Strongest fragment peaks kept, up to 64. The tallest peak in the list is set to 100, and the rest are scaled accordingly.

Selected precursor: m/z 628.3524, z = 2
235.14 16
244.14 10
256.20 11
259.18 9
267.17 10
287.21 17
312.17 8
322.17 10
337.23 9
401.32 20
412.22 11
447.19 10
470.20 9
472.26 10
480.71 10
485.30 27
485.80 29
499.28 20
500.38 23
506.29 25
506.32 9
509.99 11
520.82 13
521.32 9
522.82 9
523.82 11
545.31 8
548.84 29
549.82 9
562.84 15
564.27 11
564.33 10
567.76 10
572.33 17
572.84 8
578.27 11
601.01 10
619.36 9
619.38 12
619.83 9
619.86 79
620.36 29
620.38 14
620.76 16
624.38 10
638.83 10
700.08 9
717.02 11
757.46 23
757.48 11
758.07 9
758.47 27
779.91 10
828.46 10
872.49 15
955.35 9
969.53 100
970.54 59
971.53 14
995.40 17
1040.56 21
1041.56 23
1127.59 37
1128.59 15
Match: KSAPDQEVRIL, 0.99
Mods: none; Formula: C54H94N16O18; Mass error: -2.3 ppm; Intensity explained: 38%; Cleavages seen: 7 of 10; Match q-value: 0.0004; Protein's organism: Homo sapiens; Measured neutral mass: 1254.690 Da
Ion assignments: {"401.32": "y3", "500.38": "y4", "757.46": "y6", "872.49": "y7", "969.53": "y8", "485.30": "y8^2+", "1040.56": "y9", "520.82": "y9^2+", "1127.59": "y10", "564.27": "y10^2+", "287.21": "b3", "499.28": "b5", "259.18": "a3", "619.38": "prec-H2O^2+", "970.54": "y8 isotope", "1128.59": "y10 isotope"}

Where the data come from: The sample was obtained from Homo sapiens. Recorded for this sample: material: neural retina; clinical group: healthy (no visual impairment). The sample was digested using chymotrypsin. MS instrument: timsTOF Pro 2. Fragment m/z values are accurate only to about 0.5.